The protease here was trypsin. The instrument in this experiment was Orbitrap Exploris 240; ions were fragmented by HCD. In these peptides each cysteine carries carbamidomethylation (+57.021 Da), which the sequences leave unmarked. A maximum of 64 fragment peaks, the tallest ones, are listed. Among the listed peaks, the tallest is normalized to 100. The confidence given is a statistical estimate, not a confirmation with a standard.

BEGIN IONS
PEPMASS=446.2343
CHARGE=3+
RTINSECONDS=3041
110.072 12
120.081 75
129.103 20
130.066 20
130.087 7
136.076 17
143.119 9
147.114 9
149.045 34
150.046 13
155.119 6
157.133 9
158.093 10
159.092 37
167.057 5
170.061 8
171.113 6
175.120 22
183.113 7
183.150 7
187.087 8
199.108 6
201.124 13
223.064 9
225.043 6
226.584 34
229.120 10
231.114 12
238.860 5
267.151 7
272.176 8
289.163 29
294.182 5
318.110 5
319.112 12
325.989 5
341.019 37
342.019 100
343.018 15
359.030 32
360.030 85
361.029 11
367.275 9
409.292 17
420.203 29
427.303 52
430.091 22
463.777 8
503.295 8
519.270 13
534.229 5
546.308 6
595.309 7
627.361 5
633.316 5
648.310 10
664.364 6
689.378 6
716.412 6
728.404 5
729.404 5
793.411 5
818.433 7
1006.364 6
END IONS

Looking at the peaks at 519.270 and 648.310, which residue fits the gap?
The spacing of 129.040 matches glutamate (E), whose residue mass is 129.043.

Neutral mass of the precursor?
The m/z less the proton mass (1.00728), all multiplied by 3, is 1335.681 Da.

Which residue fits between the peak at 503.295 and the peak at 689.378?
Gap of 186.083 observed, consistent with residue mass 186.079 for tryptophan (W).

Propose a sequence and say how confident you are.
1. KFNLWEVMGGR	0.99

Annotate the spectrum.
y1 175.12
y3 289.16
y4 420.20
y5 519.27
y6 648.31
b4 503.30
b5 689.38
y1-NH3 158.09
F immonium 120.08
W immonium 159.09

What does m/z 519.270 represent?
It is y5 at m/z 519.270: the last 5 residues (VMGGR), charge 1+.

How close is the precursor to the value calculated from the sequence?
The calculated value is m/z 446.2325, and the resulting error is +4.0 ppm.

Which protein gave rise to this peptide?
NAD(P)H-quinone oxidoreductase subunit S, chloroplastic (ndhS, Q9T0A4), residues 52 to 62; it is shared, with other genes numbering 1.

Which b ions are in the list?
b4 and b5.